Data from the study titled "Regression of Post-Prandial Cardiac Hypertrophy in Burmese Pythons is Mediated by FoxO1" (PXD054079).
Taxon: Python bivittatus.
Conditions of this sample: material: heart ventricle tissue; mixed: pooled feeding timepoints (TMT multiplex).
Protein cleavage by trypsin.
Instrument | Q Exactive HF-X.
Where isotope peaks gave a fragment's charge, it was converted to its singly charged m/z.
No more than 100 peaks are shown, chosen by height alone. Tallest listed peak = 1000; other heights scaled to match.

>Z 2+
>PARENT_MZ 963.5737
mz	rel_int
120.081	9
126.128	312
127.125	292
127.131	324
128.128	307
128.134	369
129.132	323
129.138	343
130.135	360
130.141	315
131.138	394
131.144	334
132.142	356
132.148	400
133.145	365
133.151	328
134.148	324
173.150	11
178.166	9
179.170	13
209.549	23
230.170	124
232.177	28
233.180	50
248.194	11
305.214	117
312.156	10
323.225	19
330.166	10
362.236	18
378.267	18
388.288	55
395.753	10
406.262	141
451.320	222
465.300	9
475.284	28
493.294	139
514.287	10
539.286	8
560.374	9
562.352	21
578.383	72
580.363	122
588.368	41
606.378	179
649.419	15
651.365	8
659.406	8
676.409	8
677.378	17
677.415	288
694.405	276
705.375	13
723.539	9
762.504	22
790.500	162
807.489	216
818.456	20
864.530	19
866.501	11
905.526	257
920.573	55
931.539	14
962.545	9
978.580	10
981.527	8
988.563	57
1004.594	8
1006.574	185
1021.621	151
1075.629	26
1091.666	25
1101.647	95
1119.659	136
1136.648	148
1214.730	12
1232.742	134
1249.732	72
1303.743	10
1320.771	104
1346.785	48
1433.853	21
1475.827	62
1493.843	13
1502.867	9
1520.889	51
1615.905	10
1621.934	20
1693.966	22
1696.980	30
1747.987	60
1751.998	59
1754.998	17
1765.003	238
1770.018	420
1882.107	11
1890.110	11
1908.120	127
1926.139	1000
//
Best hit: [+304.2071]-TSIAIDTIINQ[+0.9840]K[+304.2071]
Probability: 0.99
Other possibilities: -
Calculated mass: 1925.1330 Da; Error: -0.1 ppm; Matched intensity: 87%; Backbone bonds with an ion: 11 of 11; Protein match: ATP synthase subunit alpha (ATP5F1A, A0A9F2WLS9); Neutral mass: 1925.133 Da
Marked peaks: {"126.128": "reporter ion", "127.125": "reporter ion", "127.131": "reporter ion", "128.128": "reporter ion", "128.134": "reporter ion", "129.132": "reporter ion", "129.138": "reporter ion", "130.135": "reporter ion", "130.141": "reporter ion", "131.138": "reporter ion", "131.144": "reporter ion", "132.142": "reporter ion", "132.148": "reporter ion", "133.145": "reporter ion", "133.151": "reporter ion", "134.148": "reporter ion", "305.214": "cleaved tag", "312.156": "int(IDT-18)", "330.166": "int(IDT)", "378.267": "a1", "406.262": "b1", "451.320": "y1", "465.300": "a2", "475.284": "b2-18", "493.294": "b2", "562.352": "y2-18", "578.383": "a3", "580.363": "y2", "588.368": "b3-18", "606.378": "b3", "649.419": "a4", "659.406": "b4-18", "677.378": "y3-17", "677.415": "b4", "694.405": "y3", "762.504": "a5", "790.500": "b5", "807.489": "y4", "905.526": "b6", "920.573": "y5", "978.580": "a7", "988.563": "b7-18", "1004.594": "y6-17", "1006.574": "b7", "1021.621": "y6", "1091.666": "a8", "1101.647": "b8-18", "1119.659": "b8", "1136.648": "y7", "1214.730": "b9-18", "1232.742": "b9", "1249.732": "y8", "1303.743": "y9-17", "1320.771": "y9", "1346.785": "b10", "1433.853": "y10", "1475.827": "b11", "1502.867": "y11-18", "1520.889": "y11", "1926.139": "precursor"}